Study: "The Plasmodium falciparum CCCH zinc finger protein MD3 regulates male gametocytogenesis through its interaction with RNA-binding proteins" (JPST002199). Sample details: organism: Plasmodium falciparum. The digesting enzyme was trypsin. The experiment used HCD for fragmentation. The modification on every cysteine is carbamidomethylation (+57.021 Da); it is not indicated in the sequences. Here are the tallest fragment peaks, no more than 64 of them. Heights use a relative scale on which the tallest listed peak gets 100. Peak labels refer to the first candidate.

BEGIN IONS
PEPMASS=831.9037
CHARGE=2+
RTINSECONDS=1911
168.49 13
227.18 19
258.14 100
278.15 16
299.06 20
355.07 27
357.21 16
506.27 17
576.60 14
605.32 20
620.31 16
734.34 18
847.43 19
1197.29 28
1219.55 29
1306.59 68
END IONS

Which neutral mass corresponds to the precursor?
It is 1661.793 Da, since (m/z − 1.00728) × 2 gives that value.

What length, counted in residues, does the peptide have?
Peptide length = 15 residues.

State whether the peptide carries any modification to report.
None to report.

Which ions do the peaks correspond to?
258.14: b3, 278.15: y2, 357.21: b4, 620.31: y5, 847.43: y7, 1219.55: y10, 1306.59: y11

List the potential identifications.
  SGLVSNEELNNLDMK	99%

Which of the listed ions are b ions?
b3 and b4.

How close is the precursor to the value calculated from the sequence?
-0.1 ppm, based on a calculated m/z of 831.9038.

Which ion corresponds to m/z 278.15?
m/z: 278.15 | Ion: y2 | Description: the last 2 residues (MK), charge 1+

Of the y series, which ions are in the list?
y2, y5, y7, y10 and y11.